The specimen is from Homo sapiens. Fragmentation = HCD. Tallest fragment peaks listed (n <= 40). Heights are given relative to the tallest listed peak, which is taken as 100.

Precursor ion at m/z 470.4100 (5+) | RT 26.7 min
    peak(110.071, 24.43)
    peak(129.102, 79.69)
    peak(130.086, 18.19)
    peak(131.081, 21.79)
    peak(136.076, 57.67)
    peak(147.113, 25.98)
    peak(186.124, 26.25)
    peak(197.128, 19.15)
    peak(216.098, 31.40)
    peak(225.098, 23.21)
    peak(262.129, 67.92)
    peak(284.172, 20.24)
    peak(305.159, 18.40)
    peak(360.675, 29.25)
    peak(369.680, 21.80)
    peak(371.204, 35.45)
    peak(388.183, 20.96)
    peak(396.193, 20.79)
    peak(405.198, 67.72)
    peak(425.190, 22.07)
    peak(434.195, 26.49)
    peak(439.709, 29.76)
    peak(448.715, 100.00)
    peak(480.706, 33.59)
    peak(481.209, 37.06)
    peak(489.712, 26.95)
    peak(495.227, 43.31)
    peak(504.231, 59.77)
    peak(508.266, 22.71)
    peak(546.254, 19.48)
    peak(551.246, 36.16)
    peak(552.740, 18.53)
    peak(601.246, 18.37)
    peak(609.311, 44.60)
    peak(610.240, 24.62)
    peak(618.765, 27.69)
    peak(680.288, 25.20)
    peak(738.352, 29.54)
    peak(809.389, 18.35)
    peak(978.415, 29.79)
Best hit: (ac)-KDSYETSQLDDQSAETHSHK 0.90
Modified residues: acetylation on the N-terminus
Molecular formula: C96H146N28O41
Monoisotopic mass: 2347.0200 Da
Precursor error: -2.7 ppm
Intensity explained: 61%
Bond coverage: 8 of 19
Neutral mass: 2347.014 Da
Ions assigned: {"448.715": "y8 2+", "129.102": "y1-H2O", "405.198": "y7 2+", "504.231": "y9-NH3 2+", "136.076": "imm Y", "609.311": "y5", "371.204": "y3", "216.098": "internal SQ", "439.709": "y8-H2O 2+", "738.352": "y6", "360.675": "y6-H2O 2+", "618.765": "y11-H2O 2+", "147.113": "y1", "110.071": "imm H", "225.098": "internal HS", "508.266": "y4", "369.680": "y6 2+", "396.193": "y7-H2O 2+", "284.172": "y2", "305.159": "y5 2+", "809.389": "y7", "130.086": "y1-NH3"}